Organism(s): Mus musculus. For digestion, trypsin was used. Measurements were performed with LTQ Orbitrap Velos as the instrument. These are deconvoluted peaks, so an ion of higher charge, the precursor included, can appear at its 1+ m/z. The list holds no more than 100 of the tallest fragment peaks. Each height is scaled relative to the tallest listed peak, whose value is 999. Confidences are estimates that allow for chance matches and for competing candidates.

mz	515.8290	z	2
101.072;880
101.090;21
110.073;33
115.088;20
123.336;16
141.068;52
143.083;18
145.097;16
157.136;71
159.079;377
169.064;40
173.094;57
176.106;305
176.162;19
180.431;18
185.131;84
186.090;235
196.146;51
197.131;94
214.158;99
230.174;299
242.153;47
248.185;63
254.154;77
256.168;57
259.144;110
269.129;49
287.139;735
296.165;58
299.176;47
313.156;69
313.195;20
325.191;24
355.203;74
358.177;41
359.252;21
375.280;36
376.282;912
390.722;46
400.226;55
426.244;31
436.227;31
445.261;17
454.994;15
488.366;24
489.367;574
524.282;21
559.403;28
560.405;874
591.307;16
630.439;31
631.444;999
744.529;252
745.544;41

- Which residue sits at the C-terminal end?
  K = lysine.

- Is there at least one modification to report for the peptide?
  Yes, it carries a TMT 6/10/11-plex tag on K8.

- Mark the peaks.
  y1+ +K[TMT6plex] = 376.282; y2+ +I = 489.367; y3+ +A = 560.405; y4+ +A = 631.444; y5+ +L = 744.529; b2+ +TG = 159.079; b3+ +Q = 287.139; b4+ +L = 400.226; y1-NH3+ = 359.252; b2-H2O+ = 141.068; b3-H2O+ = 269.129; a3+ = 259.144; int AA-CO = 115.088; int AA = 143.083; int LA-CO = 157.136; int LA = 185.131; int GQ = 186.090; int QL-CO = 214.158; int QL = 242.153; int LAA = 256.168; int GQL = 299.176; int QLA = 313.195; imm(Q) = 101.072; cleaved tag = 230.174

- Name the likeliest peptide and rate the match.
  1. TGQLAAIK[TMT6plex] (confidence 99%)

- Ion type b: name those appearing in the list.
  b2, b3 and b4.